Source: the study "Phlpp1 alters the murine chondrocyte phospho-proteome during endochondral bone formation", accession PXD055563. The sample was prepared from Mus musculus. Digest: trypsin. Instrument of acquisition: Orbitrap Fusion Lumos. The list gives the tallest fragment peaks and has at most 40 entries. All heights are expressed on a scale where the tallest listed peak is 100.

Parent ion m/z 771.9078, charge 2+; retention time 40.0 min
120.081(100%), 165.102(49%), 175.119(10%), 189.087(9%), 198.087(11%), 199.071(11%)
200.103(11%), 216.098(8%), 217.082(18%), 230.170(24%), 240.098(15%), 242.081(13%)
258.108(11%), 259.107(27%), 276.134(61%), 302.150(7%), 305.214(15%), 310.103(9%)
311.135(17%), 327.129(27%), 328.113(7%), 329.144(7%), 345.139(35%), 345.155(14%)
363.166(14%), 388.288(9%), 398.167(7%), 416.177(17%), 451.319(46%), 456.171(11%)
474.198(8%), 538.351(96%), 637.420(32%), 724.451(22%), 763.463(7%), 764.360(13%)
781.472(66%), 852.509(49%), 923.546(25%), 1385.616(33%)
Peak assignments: 120.08 -> imm. F, 189.09 -> int SE-28, 198.09 -> int QS-18, 199.07 -> int SE-18, 200.10 -> int QA, 216.10 -> int QS, 217.08 -> int SE, 240.10 -> int EQ-18, 258.11 -> int EQ, 259.11 -> b(2)-17, 276.13 -> b(2), 305.21 -> intact tag, 311.14 -> int EQA-18, 327.13 -> int QSE-18, 329.14 -> int EQA, 345.14 -> int QSE, 345.16 -> b(3)-18, 363.17 -> b(3), 416.18 -> int SEQA, 451.32 -> y(1), 474.20 -> b(4)-18, 538.35 -> y(2), 637.42 -> y(3), 724.45 -> y(4), 763.46 -> y(5)-18, 781.47 -> y(5), 852.51 -> y(6), 923.55 -> y(7)
Peptide matches:
* FQSEQAAGSVSK[TMTpro]	99%
Mods: a TMTpro tag on K12
Precursor mass error: +0.0 ppm
Matched intensity: 80%
Bond coverage: 9 of 11
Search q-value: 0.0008
Protein's organism: Mus musculus